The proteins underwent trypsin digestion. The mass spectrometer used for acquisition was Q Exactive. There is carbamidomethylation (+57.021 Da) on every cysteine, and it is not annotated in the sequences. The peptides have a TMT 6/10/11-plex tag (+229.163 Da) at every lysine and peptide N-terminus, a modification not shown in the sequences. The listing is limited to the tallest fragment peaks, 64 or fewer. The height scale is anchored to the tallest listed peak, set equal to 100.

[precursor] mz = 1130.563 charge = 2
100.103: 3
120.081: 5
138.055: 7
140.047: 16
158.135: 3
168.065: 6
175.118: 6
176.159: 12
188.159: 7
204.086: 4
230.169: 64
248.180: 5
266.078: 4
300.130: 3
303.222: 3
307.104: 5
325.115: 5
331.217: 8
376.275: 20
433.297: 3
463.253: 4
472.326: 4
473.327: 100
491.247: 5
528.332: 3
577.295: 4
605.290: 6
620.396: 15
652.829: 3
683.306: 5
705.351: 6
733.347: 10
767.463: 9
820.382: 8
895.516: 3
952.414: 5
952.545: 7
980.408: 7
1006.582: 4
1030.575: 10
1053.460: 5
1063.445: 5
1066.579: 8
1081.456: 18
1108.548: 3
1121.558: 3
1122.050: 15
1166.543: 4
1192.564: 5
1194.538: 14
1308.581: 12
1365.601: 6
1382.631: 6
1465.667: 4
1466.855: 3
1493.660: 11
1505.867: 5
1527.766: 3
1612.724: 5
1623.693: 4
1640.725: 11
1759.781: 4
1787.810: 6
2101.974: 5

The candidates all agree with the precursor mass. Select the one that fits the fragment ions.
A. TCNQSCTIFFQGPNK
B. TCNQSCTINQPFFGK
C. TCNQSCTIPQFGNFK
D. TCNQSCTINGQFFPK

Answer: D
The b and y ions that match come to 11 for A, 14 for B, 11 for C and 21 for D.

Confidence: 0.99
Fragment matches: imm. F (120.081), tag ion (230.169), int NGQ (300.130), a1 (303.222), b1 (331.217), y1 (376.275), a2 (463.253), y2 (473.327), b2 (491.247), a3 (577.295), b3 (605.290), y3 (620.396), a4 (705.351), b4 (733.347), y4 (767.463), b5 (820.382), y5 (895.516), a6 (952.414), y6 (952.545), b6 (980.408), a7 (1053.460), b7-H2O (1063.445), y7 (1066.579), b7 (1081.456), parent-H2O++ (1121.558), parent-NH3++ (1122.050), a8 (1166.543), b8 (1194.538), b9 (1308.581), b10 (1365.601), a11 (1465.667), b11 (1493.660), y11 (1527.766), a12 (1612.724), b12-NH3 (1623.693), b12 (1640.725), b13 (1787.810)